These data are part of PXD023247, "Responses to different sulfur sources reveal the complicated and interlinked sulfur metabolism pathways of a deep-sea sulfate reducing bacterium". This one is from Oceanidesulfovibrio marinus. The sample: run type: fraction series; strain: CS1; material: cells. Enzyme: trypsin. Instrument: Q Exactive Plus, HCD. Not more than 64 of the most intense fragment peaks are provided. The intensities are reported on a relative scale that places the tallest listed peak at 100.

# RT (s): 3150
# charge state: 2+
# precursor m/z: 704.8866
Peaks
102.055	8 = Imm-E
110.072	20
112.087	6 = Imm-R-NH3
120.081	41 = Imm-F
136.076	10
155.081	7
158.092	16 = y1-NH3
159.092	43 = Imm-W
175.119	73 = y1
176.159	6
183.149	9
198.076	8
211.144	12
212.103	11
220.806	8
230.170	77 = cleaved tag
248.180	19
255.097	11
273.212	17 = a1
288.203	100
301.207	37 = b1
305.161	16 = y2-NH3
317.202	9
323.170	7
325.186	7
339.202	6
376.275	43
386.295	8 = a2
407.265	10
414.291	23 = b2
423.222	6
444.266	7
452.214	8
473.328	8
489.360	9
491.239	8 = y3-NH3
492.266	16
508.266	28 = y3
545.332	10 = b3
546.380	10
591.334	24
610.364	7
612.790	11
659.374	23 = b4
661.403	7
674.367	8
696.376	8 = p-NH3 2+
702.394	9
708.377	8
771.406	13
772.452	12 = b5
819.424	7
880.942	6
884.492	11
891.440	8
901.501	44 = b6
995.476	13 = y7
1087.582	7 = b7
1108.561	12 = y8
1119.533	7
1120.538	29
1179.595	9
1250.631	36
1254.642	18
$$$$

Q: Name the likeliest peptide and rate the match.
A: (+229.16)-AIMNIEWFR, 0.99

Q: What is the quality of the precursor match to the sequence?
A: Theory gives m/z 704.8841; the error is then +3.6 ppm.